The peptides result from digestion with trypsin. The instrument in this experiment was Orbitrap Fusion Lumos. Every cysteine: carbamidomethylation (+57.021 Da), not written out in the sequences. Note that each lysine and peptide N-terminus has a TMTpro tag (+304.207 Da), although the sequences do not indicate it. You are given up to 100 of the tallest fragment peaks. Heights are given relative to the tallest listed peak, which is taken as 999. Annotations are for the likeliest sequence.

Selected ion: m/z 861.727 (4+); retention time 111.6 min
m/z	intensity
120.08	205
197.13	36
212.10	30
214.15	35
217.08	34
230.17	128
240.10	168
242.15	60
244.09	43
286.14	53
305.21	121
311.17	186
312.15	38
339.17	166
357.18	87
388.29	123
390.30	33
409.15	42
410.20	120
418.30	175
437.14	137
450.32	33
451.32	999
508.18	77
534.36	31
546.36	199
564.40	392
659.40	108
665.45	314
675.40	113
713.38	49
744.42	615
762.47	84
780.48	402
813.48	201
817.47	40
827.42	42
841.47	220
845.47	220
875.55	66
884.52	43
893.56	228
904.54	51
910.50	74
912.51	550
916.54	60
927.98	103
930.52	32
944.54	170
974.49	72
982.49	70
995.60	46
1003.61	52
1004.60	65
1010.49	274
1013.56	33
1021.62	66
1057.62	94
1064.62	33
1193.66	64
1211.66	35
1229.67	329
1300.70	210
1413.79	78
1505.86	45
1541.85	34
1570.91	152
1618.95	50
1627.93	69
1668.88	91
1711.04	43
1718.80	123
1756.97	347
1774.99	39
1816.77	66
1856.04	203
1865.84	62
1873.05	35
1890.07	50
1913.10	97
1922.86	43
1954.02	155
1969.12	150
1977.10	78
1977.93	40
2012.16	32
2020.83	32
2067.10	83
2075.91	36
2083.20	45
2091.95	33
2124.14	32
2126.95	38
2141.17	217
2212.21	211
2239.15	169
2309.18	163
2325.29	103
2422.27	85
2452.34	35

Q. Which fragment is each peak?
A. [(214.15, "internal LQ-CO"), (217.08, "internal DT"), (242.15, "internal LQ"), (244.09, "internal GDA"), (286.14, "internal GEV"), (305.21, "whole tag"), (357.18, "internal QLD"), (390.30, "a1"), (418.30, "b1"), (451.32, "y1"), (546.36, "b2"), (564.40, "y2"), (659.40, "internal PEK"), (665.45, "y3"), (675.40, "b3"), (744.42, "b4-H3PO4"), (762.47, "y4-H2O"), (780.48, "y4"), (841.47, "b5-H3PO4"), (845.47, "internal PEKGE"), (875.55, "y5-H2O"), (884.52, "internal PAPEKG"), (893.56, "y5"), (912.51, "b6-H3PO4"), (927.98, "b11^2"), (944.54, "internal PEKGEV"), (982.49, "a6"), (1003.61, "y6-H2O"), (1004.60, "y6-NH3"), (1010.49, "b6"), (1021.62, "y6"), (1570.91, "b9-H3PO4"), (1627.93, "b10-H3PO4"), (1668.88, "b9"), (1756.97, "b11-H3PO4"), (1856.04, "b12-H3PO4"), (1954.02, "b12"), (1969.12, "b13-H3PO4"), (2067.10, "b13"), (2124.14, "b14"), (2141.17, "b15-H3PO4"), (2212.21, "b16-H3PO4"), (2239.15, "b15"), (2325.29, "b17-H3PO4")]

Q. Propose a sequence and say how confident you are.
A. LQES[Phospho]PAPEKGEVLGDALQLDTLK [firm, 99%]

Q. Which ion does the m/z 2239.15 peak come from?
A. The ion observed at m/z 2239.15 is b15. It represents the first 15 residues (LQESPAPEKGEVLGD), charge 1+.

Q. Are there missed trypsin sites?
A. After K9; 1 in total.